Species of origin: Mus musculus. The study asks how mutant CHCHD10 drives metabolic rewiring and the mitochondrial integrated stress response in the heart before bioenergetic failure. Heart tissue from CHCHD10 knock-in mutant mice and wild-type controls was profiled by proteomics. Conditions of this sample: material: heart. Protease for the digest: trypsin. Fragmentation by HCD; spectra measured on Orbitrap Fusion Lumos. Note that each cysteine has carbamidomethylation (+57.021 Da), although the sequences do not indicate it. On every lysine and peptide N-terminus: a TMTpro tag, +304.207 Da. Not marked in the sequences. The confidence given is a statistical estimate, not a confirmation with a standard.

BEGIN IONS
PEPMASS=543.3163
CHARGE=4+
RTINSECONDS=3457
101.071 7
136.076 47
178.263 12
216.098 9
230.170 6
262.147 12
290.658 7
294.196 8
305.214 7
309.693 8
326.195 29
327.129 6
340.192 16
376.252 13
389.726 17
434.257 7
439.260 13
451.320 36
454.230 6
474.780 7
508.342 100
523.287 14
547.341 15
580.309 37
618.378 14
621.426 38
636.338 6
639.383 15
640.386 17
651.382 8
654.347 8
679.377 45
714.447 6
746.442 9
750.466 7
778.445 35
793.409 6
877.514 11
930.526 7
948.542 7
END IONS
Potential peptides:
1. AM(+15.99)GVVVATGVNTEIGK	99%
Modified residues: oxidation on M2
Elemental formula: C82[13C]14H166N20[15N]4O29S
Intensity explained: 55%
Bond coverage: 10 of 15
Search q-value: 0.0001
Source protein: Sarcoplasmic/endoplasmic reticulum calcium ATPase 2 (Atp2a2, O55143)
Stretches of unproven order: A7-T12
Annotated peaks: 216.098 int. NT, 305.214 whole tag, 376.252 b(1), 451.320 y(1), 508.342 y(2), 523.287 b(2), 580.309 b(3), 621.426 y(3), 651.382 a(4), 679.377 b(4), 714.447 b(5)-CH4SO, 746.442 y(12)++, 750.466 y(4), 778.445 b(5), 877.514 b(6)